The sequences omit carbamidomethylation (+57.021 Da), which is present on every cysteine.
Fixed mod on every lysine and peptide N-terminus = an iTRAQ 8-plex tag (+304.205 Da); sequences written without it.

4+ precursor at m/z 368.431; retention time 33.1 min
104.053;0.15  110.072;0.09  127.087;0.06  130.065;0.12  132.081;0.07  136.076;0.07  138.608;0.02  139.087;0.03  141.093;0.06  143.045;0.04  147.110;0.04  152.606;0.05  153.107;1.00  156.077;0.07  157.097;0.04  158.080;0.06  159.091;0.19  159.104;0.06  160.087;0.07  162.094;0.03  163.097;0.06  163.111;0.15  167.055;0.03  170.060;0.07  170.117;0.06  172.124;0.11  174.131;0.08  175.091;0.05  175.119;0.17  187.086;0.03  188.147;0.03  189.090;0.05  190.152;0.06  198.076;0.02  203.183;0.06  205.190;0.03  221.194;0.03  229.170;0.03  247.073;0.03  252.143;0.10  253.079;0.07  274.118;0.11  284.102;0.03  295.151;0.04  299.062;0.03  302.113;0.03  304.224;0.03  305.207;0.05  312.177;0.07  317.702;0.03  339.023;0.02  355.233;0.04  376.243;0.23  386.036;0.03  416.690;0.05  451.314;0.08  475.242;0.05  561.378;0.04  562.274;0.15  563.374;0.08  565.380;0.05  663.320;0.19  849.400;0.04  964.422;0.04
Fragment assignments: 175.119 y1, 312.177 y2, 475.242 y3, 562.274 y4, 663.320 y5, 849.400 y6, 964.422 y7, 376.243 b1, 295.151 y2-NH3, 416.690 y6-NH3++, 104.053 Imm-M, 110.072 Imm-H, 136.076 Imm-Y, 159.091 Imm-W
Potential peptides:
#1 AMDWTSYHR - high, 99%
Elemental formula: C58[13C]7H95N18[15N]O18S | Theoretical neutral mass: 1469.7028 Da | Explained intensity: 30% | Bonds covered: 8 of 8 | From protein: Zinc carboxypeptidase A 1 (C7M84_024972, A0A423TZK7) | Location: 116-124 | Neutral mass: 1469.695 Da | Order not shown by the fragments: none

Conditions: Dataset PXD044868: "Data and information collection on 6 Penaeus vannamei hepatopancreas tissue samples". Sample organism: Penaeus vannamei. The sample: material: hepatopancreas; treatment: white spot syndrome virus infection; time: 12 h post infection. The proteins underwent trypsin digestion. Acquisition was done on Q Exactive HF.